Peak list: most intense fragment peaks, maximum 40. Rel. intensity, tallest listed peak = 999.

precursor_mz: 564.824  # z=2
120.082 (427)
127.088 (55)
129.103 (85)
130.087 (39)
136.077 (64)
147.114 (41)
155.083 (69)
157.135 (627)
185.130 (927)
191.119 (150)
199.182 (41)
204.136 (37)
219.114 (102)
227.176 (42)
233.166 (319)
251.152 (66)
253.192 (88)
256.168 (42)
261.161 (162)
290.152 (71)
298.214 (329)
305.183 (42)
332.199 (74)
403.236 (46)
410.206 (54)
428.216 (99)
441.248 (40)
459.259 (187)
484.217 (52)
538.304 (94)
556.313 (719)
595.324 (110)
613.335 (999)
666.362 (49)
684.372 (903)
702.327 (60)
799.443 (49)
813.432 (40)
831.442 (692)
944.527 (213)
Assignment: ALLFAGPPGTGK
Match confidence: 0.99
Chemical formula: C53H85N13O14
Monoisotopic mass: 1127.6339 Da
Bonds covered: 9 of 11
From protein: RuvB-like helicase (LOC113495045, A0A7E5VM91)
Protein positions: 65-76
Precursor neutral mass: 1127.633 Da
Ion assignments: 147.114: y1, 204.136: y2, 305.183: y3, 459.259: y5, 556.313: y6, 613.335: y7, 684.372: y8, 831.442: y9, 944.527: y10, 185.130: b2, 298.214: b3, 129.103: y1-H2O, 130.087: y1-NH3, 441.248: y5-H2O, 538.304: y6-H2O, 595.324: y7-H2O, 666.362: y8-H2O, 813.432: y9-H2O, 157.135: a2, 127.088: internal GP-CO, 155.083: internal GP, 191.119: internal FA-CO, 199.182: internal LL-CO, 219.114: internal FA, 227.176: internal LL, 233.166: internal LF-CO, 261.161: internal LF, 332.199: internal LFA, 410.206: internal PPGTG, 120.082: imm F

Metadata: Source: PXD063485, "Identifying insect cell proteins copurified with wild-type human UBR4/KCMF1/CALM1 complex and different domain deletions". The sample analysed here came from Trichoplusia ni. Sample conditions: strain: High Five cells; material: purified recombinant human UBR4/KCMF1/CALM1 complex with copurified insect proteins; extract: HisTrap affinity and size-exclusion purification. The proteins had been digested by trypsin. Tandem mass spectra were obtained on Orbitrap Exploris 480 by means of HCD fragmentation.